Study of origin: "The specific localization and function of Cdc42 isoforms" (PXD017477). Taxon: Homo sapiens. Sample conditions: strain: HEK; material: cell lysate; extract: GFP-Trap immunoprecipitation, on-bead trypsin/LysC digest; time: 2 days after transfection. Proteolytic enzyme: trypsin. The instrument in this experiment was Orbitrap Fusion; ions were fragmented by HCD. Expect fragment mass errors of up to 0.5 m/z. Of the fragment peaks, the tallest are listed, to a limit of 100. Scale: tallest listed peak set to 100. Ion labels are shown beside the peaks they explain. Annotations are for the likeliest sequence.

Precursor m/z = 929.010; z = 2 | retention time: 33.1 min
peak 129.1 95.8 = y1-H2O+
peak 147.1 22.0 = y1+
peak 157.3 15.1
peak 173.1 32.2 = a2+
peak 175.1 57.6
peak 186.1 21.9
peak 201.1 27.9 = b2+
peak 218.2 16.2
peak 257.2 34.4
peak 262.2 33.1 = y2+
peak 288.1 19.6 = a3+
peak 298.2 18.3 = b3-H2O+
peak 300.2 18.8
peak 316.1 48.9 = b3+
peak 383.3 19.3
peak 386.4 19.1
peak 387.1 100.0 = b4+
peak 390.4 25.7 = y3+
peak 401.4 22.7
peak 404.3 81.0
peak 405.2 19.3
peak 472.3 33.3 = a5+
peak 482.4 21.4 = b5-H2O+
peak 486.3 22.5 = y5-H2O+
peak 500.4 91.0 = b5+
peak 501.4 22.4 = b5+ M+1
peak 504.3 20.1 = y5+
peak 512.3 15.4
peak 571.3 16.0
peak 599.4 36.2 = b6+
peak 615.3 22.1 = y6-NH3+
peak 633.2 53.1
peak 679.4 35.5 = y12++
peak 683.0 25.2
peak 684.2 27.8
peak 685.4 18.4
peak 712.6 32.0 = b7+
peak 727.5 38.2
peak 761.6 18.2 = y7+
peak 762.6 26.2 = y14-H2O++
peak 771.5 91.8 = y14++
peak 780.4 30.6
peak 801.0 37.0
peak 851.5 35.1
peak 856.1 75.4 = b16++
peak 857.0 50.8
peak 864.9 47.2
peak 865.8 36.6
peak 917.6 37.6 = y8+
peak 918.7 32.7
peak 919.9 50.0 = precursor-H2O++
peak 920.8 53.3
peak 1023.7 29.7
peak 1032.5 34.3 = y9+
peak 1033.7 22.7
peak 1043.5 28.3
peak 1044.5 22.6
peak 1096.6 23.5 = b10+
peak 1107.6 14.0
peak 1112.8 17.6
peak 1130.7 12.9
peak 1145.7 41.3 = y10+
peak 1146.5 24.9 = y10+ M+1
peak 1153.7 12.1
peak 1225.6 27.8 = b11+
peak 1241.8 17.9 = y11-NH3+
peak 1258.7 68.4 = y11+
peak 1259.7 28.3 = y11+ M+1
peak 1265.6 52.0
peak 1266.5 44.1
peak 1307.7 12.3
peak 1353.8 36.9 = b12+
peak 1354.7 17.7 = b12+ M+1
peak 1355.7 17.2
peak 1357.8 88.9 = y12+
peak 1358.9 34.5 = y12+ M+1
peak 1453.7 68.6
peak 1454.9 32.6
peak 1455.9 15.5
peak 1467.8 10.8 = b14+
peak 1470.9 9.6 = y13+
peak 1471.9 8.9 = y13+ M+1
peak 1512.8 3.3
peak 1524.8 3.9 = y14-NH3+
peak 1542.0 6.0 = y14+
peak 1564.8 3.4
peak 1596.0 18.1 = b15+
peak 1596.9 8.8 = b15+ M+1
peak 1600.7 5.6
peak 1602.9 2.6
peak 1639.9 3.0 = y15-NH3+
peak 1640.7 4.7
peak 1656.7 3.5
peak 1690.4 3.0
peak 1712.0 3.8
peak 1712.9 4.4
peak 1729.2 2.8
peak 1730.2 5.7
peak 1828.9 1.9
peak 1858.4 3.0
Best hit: VTDAIVLLDREQGGKDK
Conf.: high, 99%
Lower-ranked matches: none
Modifications: none
Share of listed intensity explained: 55%
Source protein: Uridine 5'-monophosphate synthase (UMPS, P11172)
Neutral mass: 1856.005 Da